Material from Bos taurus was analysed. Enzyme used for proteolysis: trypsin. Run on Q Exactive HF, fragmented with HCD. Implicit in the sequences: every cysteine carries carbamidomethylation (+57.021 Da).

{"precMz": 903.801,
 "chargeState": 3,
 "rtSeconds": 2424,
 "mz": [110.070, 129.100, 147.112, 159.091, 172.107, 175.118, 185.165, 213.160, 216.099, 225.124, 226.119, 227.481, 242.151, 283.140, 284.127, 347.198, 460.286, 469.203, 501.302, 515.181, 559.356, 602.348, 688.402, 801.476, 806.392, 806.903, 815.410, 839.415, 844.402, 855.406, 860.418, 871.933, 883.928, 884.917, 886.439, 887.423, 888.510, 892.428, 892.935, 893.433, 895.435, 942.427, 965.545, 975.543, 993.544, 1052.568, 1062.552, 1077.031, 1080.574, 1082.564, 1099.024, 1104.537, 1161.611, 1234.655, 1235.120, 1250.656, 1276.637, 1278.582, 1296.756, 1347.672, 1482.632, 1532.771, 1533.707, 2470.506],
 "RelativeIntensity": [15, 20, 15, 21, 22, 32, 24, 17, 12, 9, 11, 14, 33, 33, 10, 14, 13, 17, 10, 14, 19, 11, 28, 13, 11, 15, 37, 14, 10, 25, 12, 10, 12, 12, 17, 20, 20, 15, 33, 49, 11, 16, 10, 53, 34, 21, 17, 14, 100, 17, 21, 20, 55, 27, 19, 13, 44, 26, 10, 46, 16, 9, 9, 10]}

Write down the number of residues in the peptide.
26 amino acid residues.

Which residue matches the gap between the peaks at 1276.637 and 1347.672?
Observed 71.035, residue mass 71.037, matched to alanine (A).

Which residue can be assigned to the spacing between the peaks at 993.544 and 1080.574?
The difference is 87.030, which corresponds to serine (S), residue mass 87.032.

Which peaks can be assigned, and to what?
175.118	y(1)
347.198	y(3)
460.286	y(4)
559.356	y(5)
688.402	y(6)
801.476	y(7)
888.510	y(8)
975.543	y(9)
1161.611	y(11)
1276.637	y(12)
1347.672	y(13)
1532.771	y(15)
815.410	y(16)++
242.151	b(2)
993.544	b(9)
1080.574	b(10)
1234.655	b(12)
806.392	y(16)-H2O++
806.903	y(16)-NH3++
225.124	b(2)-NH3
1062.552	b(10)-H2O
965.545	a(9)
185.165	internal VL-CO
213.160	internal VL
226.119	internal PQ
283.140	internal PGQ
469.203	internal PGQAN(+0.98)

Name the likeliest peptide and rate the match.
LQLDRPQAASPGQAN(+0.98)GESSLEVLATR
Confidence in the match: 0.99

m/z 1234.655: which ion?
m/z 1234.655 is labelled b(12), which refers to the first 12 residues (LQLDRPQAASPG), charge 1+.

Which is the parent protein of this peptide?
PDZ and LIM domain protein 2 (PDLIM2, Q3T0C8), residues 78 to 103.

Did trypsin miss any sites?
None present.

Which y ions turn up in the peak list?
y1, y3, y4, y5, y6, y7, y8, y9, y11, y12, y13, y15 and y16.